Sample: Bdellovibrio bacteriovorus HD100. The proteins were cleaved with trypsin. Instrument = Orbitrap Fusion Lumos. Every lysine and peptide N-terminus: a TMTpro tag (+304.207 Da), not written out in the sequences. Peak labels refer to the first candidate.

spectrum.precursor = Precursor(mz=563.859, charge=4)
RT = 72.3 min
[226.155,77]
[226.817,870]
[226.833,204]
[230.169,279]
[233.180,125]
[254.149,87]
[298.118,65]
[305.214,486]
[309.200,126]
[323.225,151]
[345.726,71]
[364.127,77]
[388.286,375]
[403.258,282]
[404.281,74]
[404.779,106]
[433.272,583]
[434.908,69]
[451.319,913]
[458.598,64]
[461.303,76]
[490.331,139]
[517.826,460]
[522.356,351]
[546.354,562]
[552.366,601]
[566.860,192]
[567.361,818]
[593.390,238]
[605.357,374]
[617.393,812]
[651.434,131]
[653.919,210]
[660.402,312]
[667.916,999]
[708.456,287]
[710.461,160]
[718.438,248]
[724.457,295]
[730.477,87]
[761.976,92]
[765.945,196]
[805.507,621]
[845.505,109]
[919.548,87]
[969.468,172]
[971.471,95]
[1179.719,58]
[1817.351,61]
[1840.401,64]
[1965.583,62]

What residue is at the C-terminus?
Lysine [K].

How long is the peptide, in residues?
The peptide is 13 residues long.

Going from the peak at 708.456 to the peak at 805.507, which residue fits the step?
With a residue mass of 97.053, proline (P) matches the gap of 97.051.

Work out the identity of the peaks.
254.149 [PGV internal], 305.214 [tag ion], 345.726 [y4-H2O^2+], 403.258 [y5^2+], 433.272 [b1], 451.319 [y1], 490.331 [GK internal], 546.354 [b2], 552.366 [y2], 605.357 [DGK internal], 617.393 [b3], 651.434 [y3], 667.916 [b7^2+], 708.456 [y4], 718.438 [LDGK internal], 724.457 [b8^2+], 730.477 [b4], 761.976 [y9^2+], 805.507 [y5], 845.505 [b5]

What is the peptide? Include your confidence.
QLALDGKLPGVTK - 99%